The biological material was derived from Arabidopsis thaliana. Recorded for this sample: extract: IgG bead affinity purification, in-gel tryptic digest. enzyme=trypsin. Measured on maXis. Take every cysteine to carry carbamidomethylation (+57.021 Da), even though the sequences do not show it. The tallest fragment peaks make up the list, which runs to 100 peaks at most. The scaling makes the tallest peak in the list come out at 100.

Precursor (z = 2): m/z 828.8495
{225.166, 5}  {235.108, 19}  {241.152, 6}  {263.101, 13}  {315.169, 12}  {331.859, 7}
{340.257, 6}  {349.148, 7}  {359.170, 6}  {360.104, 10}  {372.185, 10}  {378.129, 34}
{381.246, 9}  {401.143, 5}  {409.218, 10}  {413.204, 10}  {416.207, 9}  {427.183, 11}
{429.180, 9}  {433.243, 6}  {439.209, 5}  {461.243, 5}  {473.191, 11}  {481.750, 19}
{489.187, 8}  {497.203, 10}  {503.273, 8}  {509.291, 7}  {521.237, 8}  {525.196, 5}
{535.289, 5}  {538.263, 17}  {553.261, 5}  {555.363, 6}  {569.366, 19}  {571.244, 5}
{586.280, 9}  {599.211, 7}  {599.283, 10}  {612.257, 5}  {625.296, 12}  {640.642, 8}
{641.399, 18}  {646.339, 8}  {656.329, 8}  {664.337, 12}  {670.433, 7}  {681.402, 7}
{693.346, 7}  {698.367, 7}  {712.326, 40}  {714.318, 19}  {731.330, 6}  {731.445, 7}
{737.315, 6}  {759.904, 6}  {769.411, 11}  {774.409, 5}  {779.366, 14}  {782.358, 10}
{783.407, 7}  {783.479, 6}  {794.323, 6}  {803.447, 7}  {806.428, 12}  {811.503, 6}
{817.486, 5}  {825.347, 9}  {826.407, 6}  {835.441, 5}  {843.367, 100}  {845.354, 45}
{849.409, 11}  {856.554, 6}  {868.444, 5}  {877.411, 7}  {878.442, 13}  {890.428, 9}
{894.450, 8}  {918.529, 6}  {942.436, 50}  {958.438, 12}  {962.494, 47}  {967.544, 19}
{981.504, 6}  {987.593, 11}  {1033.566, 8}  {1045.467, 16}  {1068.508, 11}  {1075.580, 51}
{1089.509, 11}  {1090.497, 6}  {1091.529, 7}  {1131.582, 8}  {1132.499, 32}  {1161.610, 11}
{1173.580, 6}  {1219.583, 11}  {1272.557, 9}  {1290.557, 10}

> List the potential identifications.
DFDFSSLMDGM[Oxidation]FTK
Confidence: 99%

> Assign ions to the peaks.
{"235.108": "a2+", "263.101": "b2+", "378.129": "b3+", "497.203": "a4+", "525.196": "b4+", "535.289": "y5-CH4SO+", "599.283": "y5+", "714.318": "y6+", "794.323": "b7-H2O+", "845.354": "y7+", "958.438": "y8+", "1045.467": "y9+", "1068.508": "y10-CH4SO+", "1132.499": "y10+"}

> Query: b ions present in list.
b2, b3 and b4.

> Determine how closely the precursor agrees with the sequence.
The calculated m/z equals 828.8496; accordingly, the error equals -0.2 ppm.

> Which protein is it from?
ADP-ribosylation factor GTPase-activating protein AGD5 (AGD5, Q9FL69), residues 469 to 482; it is shared, with other genes numbering 3.

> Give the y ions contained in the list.
y5, y6, y7, y8, y9 and y10.